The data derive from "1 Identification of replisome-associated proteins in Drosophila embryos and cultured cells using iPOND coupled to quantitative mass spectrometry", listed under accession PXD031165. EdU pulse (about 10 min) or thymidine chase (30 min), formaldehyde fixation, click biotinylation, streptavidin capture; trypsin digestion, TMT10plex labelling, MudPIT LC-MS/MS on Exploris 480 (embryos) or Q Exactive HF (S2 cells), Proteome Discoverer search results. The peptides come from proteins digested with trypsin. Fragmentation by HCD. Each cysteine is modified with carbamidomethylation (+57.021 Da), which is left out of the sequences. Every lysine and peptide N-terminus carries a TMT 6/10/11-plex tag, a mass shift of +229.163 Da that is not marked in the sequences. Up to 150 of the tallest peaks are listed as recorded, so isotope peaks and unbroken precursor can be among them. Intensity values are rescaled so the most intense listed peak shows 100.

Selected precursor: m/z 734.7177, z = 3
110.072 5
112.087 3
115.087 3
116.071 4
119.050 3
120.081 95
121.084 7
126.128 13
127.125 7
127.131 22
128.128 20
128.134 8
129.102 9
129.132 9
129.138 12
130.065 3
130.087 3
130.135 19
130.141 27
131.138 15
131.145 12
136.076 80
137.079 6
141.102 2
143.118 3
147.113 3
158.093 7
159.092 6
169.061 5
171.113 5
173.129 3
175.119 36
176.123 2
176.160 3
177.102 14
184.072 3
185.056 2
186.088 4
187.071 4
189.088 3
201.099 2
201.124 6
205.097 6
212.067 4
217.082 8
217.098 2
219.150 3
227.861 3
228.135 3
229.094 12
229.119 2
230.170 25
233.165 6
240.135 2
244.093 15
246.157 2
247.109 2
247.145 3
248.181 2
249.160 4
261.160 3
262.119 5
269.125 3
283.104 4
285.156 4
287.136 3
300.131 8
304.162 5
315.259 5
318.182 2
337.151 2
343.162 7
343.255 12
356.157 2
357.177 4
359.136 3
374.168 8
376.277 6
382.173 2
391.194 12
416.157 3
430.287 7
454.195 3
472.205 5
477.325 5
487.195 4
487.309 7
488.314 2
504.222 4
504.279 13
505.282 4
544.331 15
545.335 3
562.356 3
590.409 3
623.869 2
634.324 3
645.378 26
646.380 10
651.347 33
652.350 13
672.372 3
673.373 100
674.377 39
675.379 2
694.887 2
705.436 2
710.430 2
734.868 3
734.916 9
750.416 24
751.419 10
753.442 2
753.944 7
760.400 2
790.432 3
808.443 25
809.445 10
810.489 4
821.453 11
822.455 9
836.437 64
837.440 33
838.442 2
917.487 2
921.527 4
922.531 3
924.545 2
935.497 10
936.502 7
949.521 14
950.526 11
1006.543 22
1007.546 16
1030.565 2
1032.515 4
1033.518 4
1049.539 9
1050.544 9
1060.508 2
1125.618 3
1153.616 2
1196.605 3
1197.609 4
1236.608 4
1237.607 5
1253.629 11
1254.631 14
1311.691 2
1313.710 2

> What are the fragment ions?
y1 +R = 175.119, y2 +E = 304.162, y3 +S = 391.194, y4 +L = 504.279, y5 +F = 651.347, y6 +V = 750.416, y7 +A = 821.453, y8 +N = 935.497, y9 +N = 1049.539, y10 +F = 1196.605, y11 +G = 1253.629, b1 +L = 343.255, b2 +S = 430.287, b3 +G = 487.309, b4 +G = 544.331, b5 +E = 673.373, b6 +Y = 836.437, b7 +I = 949.521, b8 +G = 1006.543, b9 +F = 1153.616, y1-NH3 = 158.093, y2-NH3 = 287.136, y3-NH3 = 374.168, y5-NH3 = 634.324, y8-H2O = 917.487, y9-NH3 = 1032.515, y11-NH3 = 1236.608, a1 = 315.259, a5 = 645.378, a6 = 808.443, a7 = 921.527, a9 = 1125.618, int IG-CO = 143.118, int GE-H2O = 169.061, int IG = 171.113, int LS-CO = 173.129, int GF-CO = 177.102, int NA = 186.088, int GE = 187.071, int SE-CO = 189.088, int NN-CO = 201.099, int LS = 201.124, int GF = 205.097, int SE = 217.082, int VF-CO = 219.150, int NN = 229.094, int FL-CO = 233.165, int GGE = 244.093, int VF = 247.145, int FL = 261.160, int FN = 262.119, int NAV = 285.156, int NNA = 300.131, int IGF = 318.182, imm R-NH3 = 112.087, imm F = 120.081, imm Y = 136.076, tag ion = 230.170, tag reporter = 126.128, tag reporter = 127.125, tag reporter = 127.131, tag reporter = 128.128, tag reporter = 128.134, tag reporter = 129.132, tag reporter = 129.138, tag reporter = 130.135, tag reporter = 130.141, tag reporter = 131.138, tag reporter = 131.145, imm F+i = 121.084, imm Y+i = 137.079, y1+i = 176.123, b3+i = 488.314, y4+i = 505.282, b4+i = 545.335, a5+i = 646.380, y5+i = 652.350, b5+i = 674.377, b5+2i = 675.379, y6+i = 751.419, a6+i = 809.445, y7+i = 822.455, b6+i = 837.440, b6+2i = 838.442, a7+i = 922.531, y8+i = 936.502, b7+i = 950.526, b8+i = 1007.546, y9-NH3+i = 1033.518, y9+i = 1050.544, y10+i = 1197.609, y11-NH3+i = 1237.607, y11+i = 1254.631

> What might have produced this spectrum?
{"LSGGEYIGFNNAVFLSER": "99%"}

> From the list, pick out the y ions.
y1, y2, y3, y4, y5, y6, y7, y8, y9, y10 and y11.